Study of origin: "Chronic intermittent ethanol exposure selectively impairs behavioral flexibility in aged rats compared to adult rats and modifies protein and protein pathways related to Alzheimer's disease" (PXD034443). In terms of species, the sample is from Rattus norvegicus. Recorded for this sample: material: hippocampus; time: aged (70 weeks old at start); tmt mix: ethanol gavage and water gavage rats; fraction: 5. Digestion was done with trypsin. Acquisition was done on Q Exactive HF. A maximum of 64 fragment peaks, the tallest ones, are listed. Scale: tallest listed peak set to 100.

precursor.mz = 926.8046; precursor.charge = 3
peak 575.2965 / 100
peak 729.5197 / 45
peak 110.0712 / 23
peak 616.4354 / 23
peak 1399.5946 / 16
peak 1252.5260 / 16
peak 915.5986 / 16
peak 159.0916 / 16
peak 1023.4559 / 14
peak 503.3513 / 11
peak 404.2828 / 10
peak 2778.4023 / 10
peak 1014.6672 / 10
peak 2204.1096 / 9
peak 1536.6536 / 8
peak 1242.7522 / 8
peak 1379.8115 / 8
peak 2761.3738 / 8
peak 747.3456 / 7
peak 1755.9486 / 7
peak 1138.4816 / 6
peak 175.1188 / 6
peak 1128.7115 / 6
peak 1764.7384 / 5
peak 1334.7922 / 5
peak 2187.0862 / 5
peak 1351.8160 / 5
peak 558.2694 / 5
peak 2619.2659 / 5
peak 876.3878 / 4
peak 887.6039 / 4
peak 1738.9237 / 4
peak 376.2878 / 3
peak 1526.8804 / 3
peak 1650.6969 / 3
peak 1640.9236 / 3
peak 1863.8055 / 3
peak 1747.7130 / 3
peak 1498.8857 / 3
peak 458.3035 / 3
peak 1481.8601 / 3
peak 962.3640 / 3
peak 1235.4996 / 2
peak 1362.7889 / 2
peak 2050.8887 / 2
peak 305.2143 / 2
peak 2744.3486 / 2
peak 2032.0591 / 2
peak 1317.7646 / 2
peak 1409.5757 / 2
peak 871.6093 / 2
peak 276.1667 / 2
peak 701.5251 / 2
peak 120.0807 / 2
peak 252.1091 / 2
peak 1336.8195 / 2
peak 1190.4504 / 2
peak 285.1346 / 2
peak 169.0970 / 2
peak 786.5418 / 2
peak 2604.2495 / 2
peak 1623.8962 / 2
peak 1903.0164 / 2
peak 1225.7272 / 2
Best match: (tmtpro)-VVLLWVNNHFNDFEGDPAMTR
Conf.: near certain
Chemical formula: C120[13C]7H189N31[15N]2O35S | Theoretical neutral mass: 2777.3920 Da | Matched intensity: 91% | Cleavages seen: 17 of 20 | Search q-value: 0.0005 | Protein: Rap guanine nucleotide exchange factor 2 (Rapgef2, F1M386) | Protein's organism: Rattus norvegicus | Neutral mass: 2777.392 Da
Peak annotations: y5 575.30, b4 729.52, immonium H 110.07, b3 616.44, y12 1399.59, y11 1252.53, b5 915.60, immonium W 159.09, y9 1023.46, b2 503.35, b1 404.28, p 2778.40, b6 1014.67, b16 2204.11, y13 1536.65, b8 1242.75, b9 1379.81, y7 747.35, b12 1755.95, y10 1138.48, y1 175.12, b7 1128.71, y15 1764.74, b16-NH3 2187.09, a9 1351.82, y5-NH3 558.27, y8 876.39, a5 887.60, b12-NH3 1738.92, a1 376.29, b10 1526.88, y14 1650.70, b11 1640.92, y16 1863.81, y15-NH3 1747.71, a10 1498.89, y11-NH3 1235.50, b9-NH3 1362.79, intact tag 305.21, b14 2032.06, y2 276.17, a4 701.53, immonium F 120.08, int(NH) 252.11, int(HF) 285.13, int(PA) 169.10, b11-NH3 1623.90, b13 1903.02, b8-NH3 1225.73